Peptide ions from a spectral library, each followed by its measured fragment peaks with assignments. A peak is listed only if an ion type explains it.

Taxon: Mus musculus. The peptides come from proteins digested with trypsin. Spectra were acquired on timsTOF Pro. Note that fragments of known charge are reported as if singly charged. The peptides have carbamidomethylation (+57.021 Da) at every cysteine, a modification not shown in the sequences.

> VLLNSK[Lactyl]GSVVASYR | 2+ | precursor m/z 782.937
425.22 3 y3
440.29 4 b4
496.25 14 y4
595.32 7 y5
668.36 3 y12-NH3^2
694.38 3 y6
710.41 2 b6-NH3
727.44 3 b6
733.41 4 y13^2
774.42 2 prec-NH3^2
838.44 23 y8
871.50 3 b8
1038.56 9 y9
1125.60 4 y10
1222.61 2 y11-NH3
1239.61 4 y11
1352.71 13 y12
1448.78 3 y13-NH3
1564.87 100 prec
Probability: 90%